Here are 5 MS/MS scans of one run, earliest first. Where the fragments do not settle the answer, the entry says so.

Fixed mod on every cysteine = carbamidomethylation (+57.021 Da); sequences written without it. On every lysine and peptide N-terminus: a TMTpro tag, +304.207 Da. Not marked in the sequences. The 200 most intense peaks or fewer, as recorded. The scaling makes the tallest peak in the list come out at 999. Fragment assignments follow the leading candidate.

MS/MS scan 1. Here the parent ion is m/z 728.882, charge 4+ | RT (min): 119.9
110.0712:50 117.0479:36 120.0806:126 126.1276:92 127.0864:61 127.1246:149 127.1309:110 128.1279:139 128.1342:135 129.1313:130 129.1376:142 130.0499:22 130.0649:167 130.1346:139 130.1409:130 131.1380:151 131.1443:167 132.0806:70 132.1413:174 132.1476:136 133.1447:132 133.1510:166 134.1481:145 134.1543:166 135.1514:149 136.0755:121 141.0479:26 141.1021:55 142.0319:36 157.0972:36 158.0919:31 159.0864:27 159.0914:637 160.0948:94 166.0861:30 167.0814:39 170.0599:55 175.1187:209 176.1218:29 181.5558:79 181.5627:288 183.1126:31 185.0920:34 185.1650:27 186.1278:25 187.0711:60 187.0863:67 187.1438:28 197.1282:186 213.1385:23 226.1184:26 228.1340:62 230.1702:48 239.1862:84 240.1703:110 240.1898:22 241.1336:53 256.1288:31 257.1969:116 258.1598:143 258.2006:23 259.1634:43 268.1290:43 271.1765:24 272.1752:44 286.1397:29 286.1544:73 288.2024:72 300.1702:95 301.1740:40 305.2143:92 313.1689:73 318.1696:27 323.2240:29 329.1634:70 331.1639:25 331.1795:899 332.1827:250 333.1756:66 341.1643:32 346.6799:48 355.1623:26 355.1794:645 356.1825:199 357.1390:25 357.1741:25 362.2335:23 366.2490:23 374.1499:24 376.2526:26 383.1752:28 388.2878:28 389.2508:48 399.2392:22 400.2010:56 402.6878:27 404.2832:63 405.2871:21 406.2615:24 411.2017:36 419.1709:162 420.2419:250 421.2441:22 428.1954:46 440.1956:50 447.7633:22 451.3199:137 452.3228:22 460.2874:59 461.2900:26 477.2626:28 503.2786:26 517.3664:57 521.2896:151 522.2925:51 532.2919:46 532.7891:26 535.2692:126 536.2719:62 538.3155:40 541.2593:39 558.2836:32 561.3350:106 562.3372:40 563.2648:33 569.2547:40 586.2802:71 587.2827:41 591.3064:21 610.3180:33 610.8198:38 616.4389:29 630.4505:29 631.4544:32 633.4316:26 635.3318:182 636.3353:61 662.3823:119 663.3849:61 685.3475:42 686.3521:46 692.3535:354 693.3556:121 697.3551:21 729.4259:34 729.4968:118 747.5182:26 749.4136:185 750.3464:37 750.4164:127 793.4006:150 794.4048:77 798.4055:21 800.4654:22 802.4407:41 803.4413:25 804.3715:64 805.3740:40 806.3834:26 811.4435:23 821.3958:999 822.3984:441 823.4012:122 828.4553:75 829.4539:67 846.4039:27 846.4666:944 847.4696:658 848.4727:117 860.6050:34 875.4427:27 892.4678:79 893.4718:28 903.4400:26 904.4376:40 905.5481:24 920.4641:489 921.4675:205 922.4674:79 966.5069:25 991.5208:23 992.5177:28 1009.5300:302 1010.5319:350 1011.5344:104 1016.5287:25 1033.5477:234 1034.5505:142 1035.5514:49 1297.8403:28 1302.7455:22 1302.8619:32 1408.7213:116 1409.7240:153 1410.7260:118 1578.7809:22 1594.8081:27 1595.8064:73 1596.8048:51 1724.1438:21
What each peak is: 175.1187 (y1 +R); 420.2419 (b1 +D); 521.2896 (b2 +T); 635.3318 (b3 +N); 692.3535 (b4 +G); 821.3958 (b5 +E); 158.0919 (y1-NH3); 904.4376 (y7-NH3); 503.2786 (b2-H2O); 804.3715 (b5-NH3); 793.4006 (a5); 305.2143 (tag ion); 126.1276 (reporter ion); 127.1246 (reporter ion); 127.1309 (reporter ion); 128.1279 (reporter ion); 128.1342 (reporter ion); 129.1313 (reporter ion); 129.1376 (reporter ion); 130.1346 (reporter ion); 130.1409 (reporter ion); 131.1380 (reporter ion); 131.1443 (reporter ion); 132.1413 (reporter ion); 132.1476 (reporter ion); 133.1447 (reporter ion); 133.1510 (reporter ion); 134.1481 (reporter ion); 134.1543 (reporter ion); 135.1514 (reporter ion); 176.1218 (y1 isotope); 421.2441 (b1 isotope); 522.2925 (b2 isotope); 636.3353 (b3 isotope); 693.3556 (b4 isotope); 794.4048 (a5 isotope); 805.3740 (b5-NH3 isotope); 806.3834 (b5-NH3 2nd isotope); 822.3984 (b5 isotope); 823.4012 (b5 2nd isotope)
Sequence: DTNGENIAESLVAEGLATRREGM[+15.9949]R picked at isotope +3
Match confidence: favoured, 80%

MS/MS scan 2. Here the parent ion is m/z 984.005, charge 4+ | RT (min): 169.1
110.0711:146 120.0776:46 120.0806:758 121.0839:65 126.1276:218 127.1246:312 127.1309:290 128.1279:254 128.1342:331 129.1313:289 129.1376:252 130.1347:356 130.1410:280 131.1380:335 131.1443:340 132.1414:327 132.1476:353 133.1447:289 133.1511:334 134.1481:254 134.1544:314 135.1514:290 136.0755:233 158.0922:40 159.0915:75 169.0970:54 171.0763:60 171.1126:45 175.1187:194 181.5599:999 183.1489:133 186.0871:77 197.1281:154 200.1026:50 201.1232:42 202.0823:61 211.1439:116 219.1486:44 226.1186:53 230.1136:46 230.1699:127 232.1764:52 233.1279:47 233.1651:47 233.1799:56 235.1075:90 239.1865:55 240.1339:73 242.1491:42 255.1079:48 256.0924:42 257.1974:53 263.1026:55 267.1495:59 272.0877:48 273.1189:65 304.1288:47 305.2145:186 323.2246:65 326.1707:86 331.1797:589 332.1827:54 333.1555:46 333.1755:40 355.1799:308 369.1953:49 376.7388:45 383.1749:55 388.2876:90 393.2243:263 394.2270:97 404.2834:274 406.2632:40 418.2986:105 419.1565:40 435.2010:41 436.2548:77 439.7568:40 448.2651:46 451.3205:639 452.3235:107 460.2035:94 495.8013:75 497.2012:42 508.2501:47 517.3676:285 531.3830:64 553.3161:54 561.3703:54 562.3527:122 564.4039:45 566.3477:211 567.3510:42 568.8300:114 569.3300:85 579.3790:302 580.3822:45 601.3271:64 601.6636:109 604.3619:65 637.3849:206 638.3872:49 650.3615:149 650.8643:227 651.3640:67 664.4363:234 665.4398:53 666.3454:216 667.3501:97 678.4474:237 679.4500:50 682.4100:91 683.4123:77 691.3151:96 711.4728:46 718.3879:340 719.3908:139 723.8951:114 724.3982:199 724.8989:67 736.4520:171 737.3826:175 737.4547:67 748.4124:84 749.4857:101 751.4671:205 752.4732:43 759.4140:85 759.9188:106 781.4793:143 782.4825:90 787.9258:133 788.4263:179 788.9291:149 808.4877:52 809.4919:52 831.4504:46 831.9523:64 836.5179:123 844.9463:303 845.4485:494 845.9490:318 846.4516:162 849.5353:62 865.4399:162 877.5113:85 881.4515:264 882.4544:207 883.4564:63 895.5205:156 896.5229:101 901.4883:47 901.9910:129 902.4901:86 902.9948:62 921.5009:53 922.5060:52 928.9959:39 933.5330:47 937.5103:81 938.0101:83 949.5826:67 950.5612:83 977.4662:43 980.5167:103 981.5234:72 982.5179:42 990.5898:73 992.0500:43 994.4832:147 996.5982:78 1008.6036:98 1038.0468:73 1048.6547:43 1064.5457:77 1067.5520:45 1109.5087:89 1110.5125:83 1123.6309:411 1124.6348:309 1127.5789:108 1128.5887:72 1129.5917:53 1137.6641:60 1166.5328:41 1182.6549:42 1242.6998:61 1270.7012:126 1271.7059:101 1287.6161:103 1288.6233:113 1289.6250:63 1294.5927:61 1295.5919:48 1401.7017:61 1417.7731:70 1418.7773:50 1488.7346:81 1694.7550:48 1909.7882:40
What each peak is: 175.1187 (y1 +R); 393.2243 (y3 +FA); 508.2501 (y4 +D); 718.3879 (y6 +PL); 881.4515 (y7 +Y); 980.5167 (y8 +V); 1127.5789 (y9 +F); 1287.6161 (y10 +C); 568.8300 (b6²⁺); 650.3615 (b7²⁺ +Y); 723.8951 (b8²⁺ +F); 759.4140 (b9²⁺ +A); 787.9258 (b10²⁺ +G); 844.9463 (b11²⁺ +N); 901.4883 (b12²⁺ +L); 158.0922 (y1-NH3); 1064.5457 (b17-NH3²⁺); 186.0871 (GGA internal); 200.1026 (GAA internal); 202.0823 (SGG internal); 230.1136 (GAT internal); 273.1189 (ASGG internal); 326.1707 (PLD internal); 120.0806 (immonium F); 136.0755 (immonium Y); 159.0915 (immonium W); 305.2145 (tag ion); 126.1276 (reporter ion); 127.1246 (reporter ion); 127.1309 (reporter ion); 128.1279 (reporter ion); 128.1342 (reporter ion); 129.1313 (reporter ion); 129.1376 (reporter ion); 130.1347 (reporter ion); 130.1410 (reporter ion); 131.1380 (reporter ion); 131.1443 (reporter ion); 132.1414 (reporter ion); 132.1476 (reporter ion); 133.1447 (reporter ion); 133.1511 (reporter ion); 134.1481 (reporter ion); 134.1544 (reporter ion); 135.1514 (reporter ion); 121.0839 (immonium F isotope); 394.2270 (y3 isotope); 569.3300 (b6²⁺ isotope); 650.8643 (b7²⁺ isotope); 651.3640 (b7²⁺ 2nd isotope); 719.3908 (y6 isotope); 724.3982 (b8²⁺ isotope); 724.8989 (b8²⁺ 2nd isotope); 759.9188 (b9²⁺ isotope); 788.4263 (b10²⁺ isotope); 788.9291 (b10²⁺ 2nd isotope); 845.4485 (b11²⁺ isotope); 845.9490 (b11²⁺ 2nd isotope); 846.4516 (b11²⁺ 3rd isotope); 882.4544 (y7 isotope); 883.4564 (y7 2nd isotope); 901.9910 (b12²⁺ isotope); 902.4901 (b12²⁺ 2nd isotope); 902.9948 (b12²⁺ 3rd isotope); 981.5234 (y8 isotope); 982.5179 (y8 2nd isotope); 1128.5887 (y9 isotope); 1129.5917 (y9 2nd isotope); 1288.6233 (y10 isotope); 1289.6250 (y10 2nd isotope)
Sequence: RTQFWLYFAGNLASGGAAGATSLCFVYPLDFAR picked at isotope +1
Match confidence: uncertain, 55%
Could also be: RTQFWLYFAGN[+0.9840]LASGGAAGATSLCFVYPLDFAR [outside chance, 35%]
The 1 Da shift has two readings: isotope or deamidation.
From protein: ADP/ATP translocase 2 (SLC25A5, P05141)
Location: 106-138
Species: Homo sapiens

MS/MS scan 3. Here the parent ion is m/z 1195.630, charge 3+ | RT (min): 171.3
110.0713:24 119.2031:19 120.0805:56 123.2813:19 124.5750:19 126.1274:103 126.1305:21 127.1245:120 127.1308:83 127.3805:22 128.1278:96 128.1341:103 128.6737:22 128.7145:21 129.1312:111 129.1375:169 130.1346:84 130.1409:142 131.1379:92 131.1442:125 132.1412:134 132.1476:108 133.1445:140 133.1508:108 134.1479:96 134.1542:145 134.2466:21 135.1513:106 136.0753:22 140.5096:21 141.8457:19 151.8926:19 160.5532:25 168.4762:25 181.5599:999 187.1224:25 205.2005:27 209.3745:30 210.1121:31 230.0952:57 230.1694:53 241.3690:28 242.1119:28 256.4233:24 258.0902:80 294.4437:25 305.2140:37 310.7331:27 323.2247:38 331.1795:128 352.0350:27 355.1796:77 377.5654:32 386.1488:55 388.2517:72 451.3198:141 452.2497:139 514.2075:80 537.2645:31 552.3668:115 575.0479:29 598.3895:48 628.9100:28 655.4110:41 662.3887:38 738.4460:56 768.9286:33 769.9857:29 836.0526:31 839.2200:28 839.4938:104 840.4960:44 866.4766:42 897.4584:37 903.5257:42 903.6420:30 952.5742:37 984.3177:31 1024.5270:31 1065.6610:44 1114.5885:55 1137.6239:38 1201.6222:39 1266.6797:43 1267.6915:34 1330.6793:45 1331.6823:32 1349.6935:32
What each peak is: 451.3198 (y1 +K); 552.3668 (y2 +T); 738.4460 (y3 +W); 839.4938 (y4 +T); 952.5742 (y5 +I); 1065.6610 (y6 +L); 452.2497 (b1 +M[+15.9949]); 662.3887 (b3 +PL); 866.4766 (b5 +GF); 1114.5885 (b7 +TF); 1201.6222 (b8 +S); 598.3895 (b3-CH4SO); 655.4110 (b4-CH4SO); 903.5257 (b6-CH4SO); 1137.6239 (b8-CH4SO); 1330.6793 (b9-H2O); 386.1488 (PCQ internal); 514.2075 (PCQQ internal); 120.0805 (immonium F); 305.2140 (tag ion); 126.1274 (reporter ion); 126.1305 (reporter ion); 127.1245 (reporter ion); 127.1308 (reporter ion); 128.1278 (reporter ion); 128.1341 (reporter ion); 129.1312 (reporter ion); 129.1375 (reporter ion); 130.1346 (reporter ion); 130.1409 (reporter ion); 131.1379 (reporter ion); 131.1442 (reporter ion); 132.1412 (reporter ion); 132.1476 (reporter ion); 133.1445 (reporter ion); 133.1508 (reporter ion); 134.1479 (reporter ion); 134.1542 (reporter ion); 135.1513 (reporter ion); 840.4960 (y4 isotope); 1331.6823 (b9-H2O isotope)
Sequence: M[+15.9949]PLGFTFSFPCQQTSLDAGILITWTK picked at isotope +1
Match confidence: uncertain, 55%
Could also be: M[+15.9949]PLGFTFSFPCQQ[+0.9840]TSLDAGILITWTK [outside chance, 15%]; M[+15.9949]PLGFTFSFPCQ[+0.9840]QTSLDAGILITWTK [outside chance, 15%]
The 1 Da shift has two readings: isotope or deamidation.
From protein: Hexokinase-1 (HK1, P19367)
Location: 596-621
Species: Homo sapiens

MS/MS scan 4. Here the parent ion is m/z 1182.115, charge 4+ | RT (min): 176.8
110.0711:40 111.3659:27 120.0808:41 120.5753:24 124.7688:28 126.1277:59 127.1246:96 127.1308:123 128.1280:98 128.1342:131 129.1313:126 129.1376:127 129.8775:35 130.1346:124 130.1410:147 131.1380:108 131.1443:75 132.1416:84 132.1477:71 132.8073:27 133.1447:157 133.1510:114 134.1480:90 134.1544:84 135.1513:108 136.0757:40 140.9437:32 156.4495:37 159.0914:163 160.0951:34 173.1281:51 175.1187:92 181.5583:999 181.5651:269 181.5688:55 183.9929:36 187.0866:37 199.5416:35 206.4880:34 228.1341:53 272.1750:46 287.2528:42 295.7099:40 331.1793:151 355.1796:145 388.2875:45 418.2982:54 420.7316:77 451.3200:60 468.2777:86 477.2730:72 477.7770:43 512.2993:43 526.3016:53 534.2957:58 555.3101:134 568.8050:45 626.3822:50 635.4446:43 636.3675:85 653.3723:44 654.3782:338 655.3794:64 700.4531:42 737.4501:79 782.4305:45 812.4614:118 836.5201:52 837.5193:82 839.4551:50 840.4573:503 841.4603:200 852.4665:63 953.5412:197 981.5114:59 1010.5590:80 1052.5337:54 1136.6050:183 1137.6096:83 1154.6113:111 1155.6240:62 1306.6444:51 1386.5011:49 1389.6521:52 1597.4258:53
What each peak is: 175.1187 (y1 +R); 852.4665 (y8); 981.5114 (y9 +E); 468.2777 (b1 +Y); 555.3101 (b2 +S); 654.3782 (b3 +V); 840.4573 (b4 +W); 953.5412 (b5 +I); 1010.5590 (b6 +G); 1154.6113 (b8 +GS); 636.3675 (b3-H2O); 1136.6050 (b8-H2O); 626.3822 (a3); 812.4614 (a4); 228.1341 (IGG internal); 110.0711 (immonium H); 120.0808 (immonium F); 136.0757 (immonium Y); 159.0914 (immonium W); 126.1277 (reporter ion); 127.1246 (reporter ion); 127.1308 (reporter ion); 128.1280 (reporter ion); 128.1342 (reporter ion); 129.1313 (reporter ion); 129.1376 (reporter ion); 130.1346 (reporter ion); 130.1410 (reporter ion); 131.1380 (reporter ion); 131.1443 (reporter ion); 132.1416 (reporter ion); 132.1477 (reporter ion); 133.1447 (reporter ion); 133.1510 (reporter ion); 134.1480 (reporter ion); 134.1544 (reporter ion); 135.1513 (reporter ion); 160.0951 (immonium W isotope); 655.3794 (b3 isotope); 841.4603 (b4 isotope); 1137.6096 (b8-H2O isotope); 1155.6240 (b8 isotope)
Sequence: YSVWIGGSILASLSTFQQM[+15.9949]WISKQEYDESGPSIVHR picked at isotope +1
Match confidence: probable, 85%
Explained intensity: 59%

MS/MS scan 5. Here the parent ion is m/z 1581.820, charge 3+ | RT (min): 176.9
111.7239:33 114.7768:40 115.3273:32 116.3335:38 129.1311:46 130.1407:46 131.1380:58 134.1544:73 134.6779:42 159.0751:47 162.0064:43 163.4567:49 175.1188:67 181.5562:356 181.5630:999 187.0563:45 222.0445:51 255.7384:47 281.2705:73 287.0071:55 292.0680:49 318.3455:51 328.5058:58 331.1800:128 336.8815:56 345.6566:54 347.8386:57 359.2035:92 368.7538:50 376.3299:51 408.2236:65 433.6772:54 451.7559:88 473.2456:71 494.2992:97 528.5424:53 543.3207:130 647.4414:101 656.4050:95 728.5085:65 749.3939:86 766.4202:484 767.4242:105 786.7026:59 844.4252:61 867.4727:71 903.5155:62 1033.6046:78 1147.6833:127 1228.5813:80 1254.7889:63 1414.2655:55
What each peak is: 175.1188 (y1 +R); 359.2035 (y3 +PS); 473.2456 (y4 +N); 766.4202 (y7 +PPV); 867.4727 (y8 +T); 543.3207 (b2 +TH); 656.4050 (b3 +L); 1033.6046 (b6 +YTL); 749.3939 (y7-NH3); 451.7559 (b5-H2O²⁺); 408.2236 (PPVN internal); 129.1311 (reporter ion); 130.1407 (reporter ion); 131.1380 (reporter ion); 134.1544 (reporter ion); 767.4242 (y7 isotope)
Sequence: THLYTLILNPDNSFEILVDQSVVNSGNLLN[+0.9840]DMTPPVNPSR picked at isotope +1
Match confidence: outside chance, 10%
Could also be: THLYTLILNPDNSFEILVDQSVVNSGNLLNDMTPPVNPSR picked at isotope +2 [outside chance, 10%]; THLYTLILNPDN[+0.9840]SFEILVDQSVVNSGNLLNDMTPPVNPSR picked at isotope +1 [outside chance, 10%]; THLYTLILN[+0.9840]PDNSFEILVDQSVVNSGNLLNDMTPPVNPSR picked at isotope +1 [outside chance, 10%]
The 1 Da shift has two readings: isotope or deamidation.

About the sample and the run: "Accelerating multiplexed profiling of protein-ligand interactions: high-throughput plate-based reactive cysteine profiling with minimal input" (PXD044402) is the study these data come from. Taxonomy: Homo sapiens. The study develops a plate-based, low-input, 18-plex TMT reactive cysteine profiling platform and uses it to screen electrophile libraries and covalent drugs for cysteine engagement in native human cell proteomes. Compound-treated lysates are labelled with a desthiobiotin iodoacetamide probe, multiplexed with TMT, enriched on streptavidin and analysed by LC-MS/MS. Experimental condition: strain: HEK293T; material: cell lysate; extract: DBIA-labelled cysteine peptides, streptavidin enrichment. The protease here was trypsin. The measurements used Orbitrap Eclipse as the mass spectrometer and HCD for fragmentation.